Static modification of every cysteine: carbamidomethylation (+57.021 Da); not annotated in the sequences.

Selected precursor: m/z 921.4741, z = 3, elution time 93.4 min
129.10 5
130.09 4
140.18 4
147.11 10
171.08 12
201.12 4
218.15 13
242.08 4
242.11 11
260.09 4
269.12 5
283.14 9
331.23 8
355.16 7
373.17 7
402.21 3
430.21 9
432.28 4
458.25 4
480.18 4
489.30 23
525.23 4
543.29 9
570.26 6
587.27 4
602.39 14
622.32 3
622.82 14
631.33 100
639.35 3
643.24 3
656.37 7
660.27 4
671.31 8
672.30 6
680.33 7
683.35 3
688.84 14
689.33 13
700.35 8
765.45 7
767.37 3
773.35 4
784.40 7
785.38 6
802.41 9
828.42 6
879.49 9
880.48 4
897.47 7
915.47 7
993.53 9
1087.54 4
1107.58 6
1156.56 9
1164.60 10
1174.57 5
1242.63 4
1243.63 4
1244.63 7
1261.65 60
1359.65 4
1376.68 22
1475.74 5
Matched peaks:
129.10	y1-H2O
130.09	y1-NH3
147.11	y1
171.08	b2-H2O
201.12	y2-NH3
218.15	y2
242.08	internal GDS-H2O
242.11	b3-H2O
260.09	internal GDS
269.12	internal PGN
283.14	internal PAN
331.23	y3
373.17	internal LGDS
430.21	internal PANF
432.28	y4
489.30	y5
525.23	b6-NH3
543.29	internal PANFI
602.39	y6
622.32	y12-H2O²⁺
622.82	y12-NH3²⁺
631.33	y12²⁺
656.37	internal PANFIL
660.27	internal PGNNNY
671.31	b7-H2O
672.30	b7-NH3
680.33	y13-NH3²⁺
688.84	y13²⁺
765.45	y7
784.40	b8-H2O
785.38	b8-NH3
802.41	b8
879.49	y8
897.47	b9-H2O
993.53	y9
1087.54	b11
1107.58	y10
1156.56	b12-H2O
1164.60	y11
1174.57	b12
1243.63	y12-H2O
1244.63	y12-NH3
1261.65	y12
1359.65	y13-NH3
1376.68	y13
1475.74	y14
Possible peptides: {"TSAPANFILGDSLVDPGNNNYIGTLAK": "99%"}
Chemical formula: C122H192N32O41
Monoisotopic mass: 2761.3923 Da
Mass error: +3.0 ppm
Matched intensity: 85%
Cleavages seen: 17 of 26
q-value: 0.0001
Observed mass: 2761.400 Da

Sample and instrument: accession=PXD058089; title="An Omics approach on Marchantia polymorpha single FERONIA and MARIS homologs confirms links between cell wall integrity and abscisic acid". The sample originates from Marchantia polymorpha. The digesting enzyme was trypsin. Instrument = Q Exactive Plus; fragmentation = HCD.